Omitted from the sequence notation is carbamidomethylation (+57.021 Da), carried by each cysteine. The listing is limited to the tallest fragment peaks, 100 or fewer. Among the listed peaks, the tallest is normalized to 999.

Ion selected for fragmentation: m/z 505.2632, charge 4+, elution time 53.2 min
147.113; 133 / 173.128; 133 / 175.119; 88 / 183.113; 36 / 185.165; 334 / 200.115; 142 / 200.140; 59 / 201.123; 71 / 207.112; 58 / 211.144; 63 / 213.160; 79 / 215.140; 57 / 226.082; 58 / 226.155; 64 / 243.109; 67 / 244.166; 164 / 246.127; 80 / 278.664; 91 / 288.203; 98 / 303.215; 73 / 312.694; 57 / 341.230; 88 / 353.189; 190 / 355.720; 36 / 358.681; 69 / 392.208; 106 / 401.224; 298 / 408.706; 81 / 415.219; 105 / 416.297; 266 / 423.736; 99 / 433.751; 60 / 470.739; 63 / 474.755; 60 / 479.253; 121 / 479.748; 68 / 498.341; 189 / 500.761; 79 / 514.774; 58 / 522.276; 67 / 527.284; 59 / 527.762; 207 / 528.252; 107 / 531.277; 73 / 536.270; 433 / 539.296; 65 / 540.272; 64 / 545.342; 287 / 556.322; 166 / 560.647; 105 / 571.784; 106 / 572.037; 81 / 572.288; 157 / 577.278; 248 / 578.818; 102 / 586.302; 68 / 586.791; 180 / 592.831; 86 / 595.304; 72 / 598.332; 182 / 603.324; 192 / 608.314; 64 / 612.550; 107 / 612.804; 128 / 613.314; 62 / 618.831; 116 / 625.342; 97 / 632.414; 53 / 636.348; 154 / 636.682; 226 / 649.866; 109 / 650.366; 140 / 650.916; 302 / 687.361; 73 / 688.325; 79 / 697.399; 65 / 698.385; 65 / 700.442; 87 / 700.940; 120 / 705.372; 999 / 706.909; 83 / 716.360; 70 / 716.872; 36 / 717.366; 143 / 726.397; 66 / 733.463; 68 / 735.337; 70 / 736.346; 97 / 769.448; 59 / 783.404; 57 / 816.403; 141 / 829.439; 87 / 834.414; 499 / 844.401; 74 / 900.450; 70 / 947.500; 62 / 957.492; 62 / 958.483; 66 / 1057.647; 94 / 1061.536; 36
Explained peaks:
147.113 y1
303.215 y2
416.297 y3
545.342 y4
705.372 y5
353.189 y5 2+
834.414 y6
947.500 y7
1061.536 y8
531.277 y8 2+
595.304 y9 2+
200.115 b1
556.322 b4
278.664 b4 2+
716.360 b5
358.681 b5 2+
829.439 b6
415.219 b6 2+
957.492 b7
479.253 b7 2+
536.270 b8 2+
200.140 y3-NH3 2+
687.361 y5-H2O
816.403 y6-H2O
408.706 y6-H2O 2+
522.276 y8-H2O 2+
586.302 y9-H2O 2+
586.791 y9-NH3 2+
539.296 b4-NH3
470.739 b7-NH3 2+
527.762 b8-NH3 2+
500.761 precursor-H2O 4+
243.109 QN internal
Peptide call: [+43.0058]-RKLDCIQNLECEIRK (confident, 99%)
Calculated mass: 2017.0197 Da
Error: +2.0 ppm
Source protein: Transcription regulator protein BACH2 (BACH2, Q9BYV9)
Neutral mass: 2017.024 Da

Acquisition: The biological material was derived from Homo sapiens. Conditions of this sample: strain: U2OS; treatment: hydroxyurea; time: 24 h; extract: His10-SUMO-2 conjugate purification (denaturing). Protease for the digest: trypsin. Fragmentation mode: HCD.